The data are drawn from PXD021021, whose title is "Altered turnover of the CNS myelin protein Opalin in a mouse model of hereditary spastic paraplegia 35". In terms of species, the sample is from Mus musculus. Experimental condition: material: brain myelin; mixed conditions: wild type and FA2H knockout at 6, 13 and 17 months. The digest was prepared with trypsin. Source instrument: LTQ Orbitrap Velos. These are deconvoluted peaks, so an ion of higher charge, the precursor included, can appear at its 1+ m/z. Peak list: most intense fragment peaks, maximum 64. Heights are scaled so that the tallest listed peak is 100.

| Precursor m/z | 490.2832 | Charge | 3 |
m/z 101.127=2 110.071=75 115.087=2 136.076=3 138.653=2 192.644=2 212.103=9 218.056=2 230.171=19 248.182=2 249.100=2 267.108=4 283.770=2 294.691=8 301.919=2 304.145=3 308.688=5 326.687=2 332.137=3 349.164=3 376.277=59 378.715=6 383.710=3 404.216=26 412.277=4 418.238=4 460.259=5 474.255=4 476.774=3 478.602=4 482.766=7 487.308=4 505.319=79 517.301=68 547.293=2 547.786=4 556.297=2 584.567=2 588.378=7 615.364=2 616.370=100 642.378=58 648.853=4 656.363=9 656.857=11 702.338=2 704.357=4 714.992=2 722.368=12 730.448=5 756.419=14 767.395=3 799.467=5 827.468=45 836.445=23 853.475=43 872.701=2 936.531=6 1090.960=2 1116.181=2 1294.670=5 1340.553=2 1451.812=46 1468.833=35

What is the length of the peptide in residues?
Residue count: 8.

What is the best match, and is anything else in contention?
[TMT6plex]-C[Propionamide]IVPNHEK[TMT6plex] - 99%

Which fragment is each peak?
616.37 = b3, 505.32 = y2, 110.07 = imm. H, 517.30 = b2, 376.28 = y1, 642.38 = y3, 827.47 = b5, 853.48 = y5, 1468.83 = parent, 404.22 = b1, 836.45 = y5-NH3, 230.17 = intact tag, 756.42 = y4, 212.10 = internal-PN, 482.77 = b6 2+, 588.38 = a3, 378.72 = y4 2+, 799.47 = a5, 487.31 = y2-H2O, 474.26 = b6-NH3 2+, 418.24 = y5-H2O 2+, 267.11 = internal-HE, 349.16 = internal-PNH, 476.77 = y6 2+, 547.29 = b7 2+, 249.10 = internal-HE-H2O

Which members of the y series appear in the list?
y1, y2, y3, y4, y5 and y6.